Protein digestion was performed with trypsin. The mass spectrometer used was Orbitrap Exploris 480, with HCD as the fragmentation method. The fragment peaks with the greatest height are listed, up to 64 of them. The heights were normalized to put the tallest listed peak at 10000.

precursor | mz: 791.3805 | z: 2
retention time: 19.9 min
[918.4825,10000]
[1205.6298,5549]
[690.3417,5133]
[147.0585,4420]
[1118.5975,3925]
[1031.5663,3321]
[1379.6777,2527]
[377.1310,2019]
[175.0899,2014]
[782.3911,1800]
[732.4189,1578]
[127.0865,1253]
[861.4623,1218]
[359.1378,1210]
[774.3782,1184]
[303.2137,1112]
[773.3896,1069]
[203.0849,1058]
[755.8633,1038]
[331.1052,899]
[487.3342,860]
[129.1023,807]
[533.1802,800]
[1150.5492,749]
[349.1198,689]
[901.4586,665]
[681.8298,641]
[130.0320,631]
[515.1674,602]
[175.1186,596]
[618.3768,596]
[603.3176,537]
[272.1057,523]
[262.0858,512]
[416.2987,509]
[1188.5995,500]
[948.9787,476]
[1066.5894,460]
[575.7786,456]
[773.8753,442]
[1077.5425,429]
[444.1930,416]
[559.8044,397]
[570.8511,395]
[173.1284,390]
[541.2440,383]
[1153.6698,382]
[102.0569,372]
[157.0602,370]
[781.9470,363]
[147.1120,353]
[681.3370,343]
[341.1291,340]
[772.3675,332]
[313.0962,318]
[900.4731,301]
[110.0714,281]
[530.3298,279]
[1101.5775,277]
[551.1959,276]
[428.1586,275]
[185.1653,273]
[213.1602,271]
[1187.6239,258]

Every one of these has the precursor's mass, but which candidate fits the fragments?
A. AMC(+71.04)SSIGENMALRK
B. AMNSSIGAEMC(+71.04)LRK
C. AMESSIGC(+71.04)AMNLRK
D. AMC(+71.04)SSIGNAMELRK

A - AMC(+71.04)SSIGENMALRK. Per candidate, the matched b and y ions number 19 for A, 7 for B, 8 for C and 16 for D.

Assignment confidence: 90%
Fragment annotation: 918.48 [y8], 1205.63 [y11], 690.34 [y12++], 1118.60 [y10], 1031.57 [y9], 1379.68 [y12], 377.13 [b3], 175.09 [a2], 732.42 [y6], 861.46 [y7], 303.21 [y2], 203.08 [b2], 755.86 [y13++], 331.11 [internal C(+71.04)SS-H2O], 487.33 [y4], 129.10 [y1-H2O], 533.18 [b5-H2O], 349.12 [internal C(+71.04)SS], 901.46 [y8-NH3], 681.83 [y12-NH3++], 618.38 [y5], 603.32 [y11++], 262.09 [internal C(+71.04)S], 416.30 [y3], 1188.60 [y11-NH3], 559.80 [y10++], 147.11 [y1], 681.34 [y12-H2O++], 900.47 [y8-H2O], 1101.58 [y10-NH3], 551.20 [b5], 1187.62 [y11-H2O]